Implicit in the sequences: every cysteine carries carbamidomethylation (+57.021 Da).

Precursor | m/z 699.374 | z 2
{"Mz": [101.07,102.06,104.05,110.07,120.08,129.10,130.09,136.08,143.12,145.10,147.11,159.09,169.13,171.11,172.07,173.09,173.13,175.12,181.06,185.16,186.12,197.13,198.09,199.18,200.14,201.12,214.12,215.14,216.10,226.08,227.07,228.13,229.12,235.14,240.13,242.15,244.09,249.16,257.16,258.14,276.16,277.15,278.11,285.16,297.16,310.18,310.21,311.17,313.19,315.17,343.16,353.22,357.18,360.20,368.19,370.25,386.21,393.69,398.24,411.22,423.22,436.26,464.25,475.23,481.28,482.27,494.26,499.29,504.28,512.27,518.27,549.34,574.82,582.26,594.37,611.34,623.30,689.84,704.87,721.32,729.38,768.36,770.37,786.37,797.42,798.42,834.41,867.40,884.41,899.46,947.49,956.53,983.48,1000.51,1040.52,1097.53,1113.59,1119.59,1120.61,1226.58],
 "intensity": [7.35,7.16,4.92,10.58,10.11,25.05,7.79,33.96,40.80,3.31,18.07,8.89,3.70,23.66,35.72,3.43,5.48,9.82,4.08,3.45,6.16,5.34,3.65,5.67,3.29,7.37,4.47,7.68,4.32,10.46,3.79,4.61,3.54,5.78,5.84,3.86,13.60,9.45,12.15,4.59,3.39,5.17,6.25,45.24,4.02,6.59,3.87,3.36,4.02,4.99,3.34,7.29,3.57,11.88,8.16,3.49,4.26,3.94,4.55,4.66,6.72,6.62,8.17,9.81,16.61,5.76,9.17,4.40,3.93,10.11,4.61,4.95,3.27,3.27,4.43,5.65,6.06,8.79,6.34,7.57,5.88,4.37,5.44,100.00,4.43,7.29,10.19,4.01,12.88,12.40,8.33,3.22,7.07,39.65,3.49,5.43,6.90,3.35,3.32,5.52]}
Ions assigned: 172.07 [b2+] | 175.12 [y1+] | 257.16 [a3+] | 285.16 [b3+] | 310.21 [int IPV] | 360.20 [y3+] | 370.25 [a4+] | 393.69 [y7++] | 398.24 [b4+] | 475.23 [y4+] | 481.28 [b5-H2O+] | 499.29 [b5+] | 594.37 [b6-H2O+] | 768.36 [y7-H2O+] | 786.37 [y7+] | 899.46 [y8+] | 983.48 [y9-NH3+] | 1000.51 [y9+] | 1113.59 [y10+]
Interpretation: GNLITIPVDDNAR
Estimated probability: 0.99
Mods: none
Calculated monoisotopic mass: 1396.7310 Da
Matched intensity: 36%
Stretches of unproven order: G1-N2, P7-D9, N11-A12

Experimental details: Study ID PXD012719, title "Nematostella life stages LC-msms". Sample origin: Nematostella vectensis. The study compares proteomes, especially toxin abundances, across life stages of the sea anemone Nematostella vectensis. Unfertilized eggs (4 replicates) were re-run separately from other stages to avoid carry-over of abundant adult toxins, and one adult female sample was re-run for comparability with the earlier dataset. Digest: trypsin. Fragmentation by HCD; spectra measured on Q Exactive.